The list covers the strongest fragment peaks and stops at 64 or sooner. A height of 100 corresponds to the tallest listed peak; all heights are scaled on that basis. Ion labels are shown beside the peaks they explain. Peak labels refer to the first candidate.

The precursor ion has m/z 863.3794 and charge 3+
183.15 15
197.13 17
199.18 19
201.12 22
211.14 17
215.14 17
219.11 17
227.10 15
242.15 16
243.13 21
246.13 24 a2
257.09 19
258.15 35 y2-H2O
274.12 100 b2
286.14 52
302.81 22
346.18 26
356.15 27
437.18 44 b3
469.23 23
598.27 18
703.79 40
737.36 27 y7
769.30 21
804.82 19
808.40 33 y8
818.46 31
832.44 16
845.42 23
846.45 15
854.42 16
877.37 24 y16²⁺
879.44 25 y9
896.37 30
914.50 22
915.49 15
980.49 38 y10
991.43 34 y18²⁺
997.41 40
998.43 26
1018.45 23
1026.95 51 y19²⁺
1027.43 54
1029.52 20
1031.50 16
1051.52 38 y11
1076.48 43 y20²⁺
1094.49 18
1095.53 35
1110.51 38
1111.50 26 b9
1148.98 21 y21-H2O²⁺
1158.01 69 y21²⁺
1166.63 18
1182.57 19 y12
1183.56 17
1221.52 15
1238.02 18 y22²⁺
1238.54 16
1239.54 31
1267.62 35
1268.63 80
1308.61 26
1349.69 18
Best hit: LC[Carbamidomethyl]YVALDFEQEMATAASSSSLEK plus a calcium ion in place of two protons (+37.947 Da), site not determined
Match probability: 0.90
Measured neutral mass: 2587.116 Da

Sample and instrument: The sample was prepared from Mus musculus. Conditions of this sample: strain: C57BL/6; material: jejunum enterocytes. Digestion of the proteins employed trypsin. Fragmented by HCD.